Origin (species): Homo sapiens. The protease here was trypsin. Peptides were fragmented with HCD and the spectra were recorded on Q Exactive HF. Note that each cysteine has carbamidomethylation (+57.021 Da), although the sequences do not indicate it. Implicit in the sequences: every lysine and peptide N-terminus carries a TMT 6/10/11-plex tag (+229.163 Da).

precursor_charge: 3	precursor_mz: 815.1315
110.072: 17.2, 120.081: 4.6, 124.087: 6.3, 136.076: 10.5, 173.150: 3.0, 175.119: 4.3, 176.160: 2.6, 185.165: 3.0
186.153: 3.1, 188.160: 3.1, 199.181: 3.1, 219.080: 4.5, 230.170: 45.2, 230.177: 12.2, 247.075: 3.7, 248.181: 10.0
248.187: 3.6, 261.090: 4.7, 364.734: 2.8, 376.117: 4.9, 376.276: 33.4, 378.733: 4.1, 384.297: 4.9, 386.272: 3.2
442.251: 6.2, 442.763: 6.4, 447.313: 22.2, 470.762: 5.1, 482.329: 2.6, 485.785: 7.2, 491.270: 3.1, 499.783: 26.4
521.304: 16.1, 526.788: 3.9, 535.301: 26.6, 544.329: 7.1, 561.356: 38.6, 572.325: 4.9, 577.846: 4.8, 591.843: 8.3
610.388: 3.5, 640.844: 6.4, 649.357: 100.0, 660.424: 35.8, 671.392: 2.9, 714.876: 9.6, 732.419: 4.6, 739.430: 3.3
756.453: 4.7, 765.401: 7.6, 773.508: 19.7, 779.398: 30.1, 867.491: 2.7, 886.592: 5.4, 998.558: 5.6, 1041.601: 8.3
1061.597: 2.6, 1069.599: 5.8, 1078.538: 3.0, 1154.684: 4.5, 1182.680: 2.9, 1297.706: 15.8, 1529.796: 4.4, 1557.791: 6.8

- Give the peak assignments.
  int. DM-CO = 219.080 | tag ion = 230.170 | int. DM = 247.075 | int. ME = 261.090 | int. DME = 376.117 | y1 = 376.276 | b4 2+ = 378.733 | b1 = 386.272 | b5 2+ = 442.763 | y2 = 447.313 | b2-NH3 = 482.329 | b6-NH3 2+ = 491.270 | b6 2+ = 499.783 | b7-NH3 2+ = 526.788 | b7 2+ = 535.301 | y3-NH3 = 544.329 | y3 = 561.356 | b8 2+ = 591.843 | b3-NH3 = 610.388 | b9-NH3 2+ = 640.844 | b9 2+ = 649.357 | y4 = 660.424 | b10 2+ = 714.876 | b4-NH3 = 739.430 | b4 = 756.453 | y5 = 773.508 | b11 2+ = 779.398 | b5-NH3 = 867.491 | y6 = 886.592 | b6 = 998.558 | a7 = 1041.601 | b7 = 1069.599 | a8 = 1154.684 | b8 = 1182.680 | b9 = 1297.706 | a11 = 1529.796 | b11 = 1557.791

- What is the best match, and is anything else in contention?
  #1 RLQEQNAIDMEIIVNAK - 0.99